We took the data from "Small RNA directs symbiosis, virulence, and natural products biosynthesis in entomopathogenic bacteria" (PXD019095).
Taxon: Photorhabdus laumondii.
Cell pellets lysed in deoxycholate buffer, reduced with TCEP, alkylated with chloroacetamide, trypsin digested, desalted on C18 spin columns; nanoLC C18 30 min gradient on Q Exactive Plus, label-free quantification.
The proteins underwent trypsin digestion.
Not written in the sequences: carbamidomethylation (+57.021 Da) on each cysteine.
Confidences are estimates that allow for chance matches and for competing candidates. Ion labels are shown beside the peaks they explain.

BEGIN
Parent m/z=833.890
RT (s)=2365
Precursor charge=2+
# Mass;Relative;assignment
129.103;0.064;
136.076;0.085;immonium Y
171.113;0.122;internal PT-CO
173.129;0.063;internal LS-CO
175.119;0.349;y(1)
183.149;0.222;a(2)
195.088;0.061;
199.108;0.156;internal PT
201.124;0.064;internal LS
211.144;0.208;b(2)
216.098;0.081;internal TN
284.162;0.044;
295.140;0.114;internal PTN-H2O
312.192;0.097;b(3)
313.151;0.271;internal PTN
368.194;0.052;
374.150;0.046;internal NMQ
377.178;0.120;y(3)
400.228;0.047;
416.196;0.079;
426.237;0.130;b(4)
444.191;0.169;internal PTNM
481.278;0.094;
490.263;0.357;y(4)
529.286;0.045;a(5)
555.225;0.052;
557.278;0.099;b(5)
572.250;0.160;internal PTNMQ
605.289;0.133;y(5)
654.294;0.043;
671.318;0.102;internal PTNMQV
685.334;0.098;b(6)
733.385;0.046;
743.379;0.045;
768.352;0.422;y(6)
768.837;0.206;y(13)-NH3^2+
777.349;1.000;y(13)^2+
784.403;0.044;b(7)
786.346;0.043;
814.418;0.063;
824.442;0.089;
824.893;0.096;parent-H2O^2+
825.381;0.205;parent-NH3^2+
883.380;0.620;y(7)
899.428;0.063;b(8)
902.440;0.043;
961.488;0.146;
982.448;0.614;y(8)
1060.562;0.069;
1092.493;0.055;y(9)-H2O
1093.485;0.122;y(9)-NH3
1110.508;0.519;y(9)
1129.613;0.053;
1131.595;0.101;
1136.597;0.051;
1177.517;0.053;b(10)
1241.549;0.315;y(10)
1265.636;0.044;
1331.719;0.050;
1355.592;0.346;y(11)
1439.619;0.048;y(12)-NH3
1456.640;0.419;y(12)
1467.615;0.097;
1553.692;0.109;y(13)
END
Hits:
#1 IPTNMQVDYDLSDR (99%)
Elemental formula: C70H111N19O26S; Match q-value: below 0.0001; Taxon: Photorhabdus laumondii; Residues the ladder does not order: S12-D13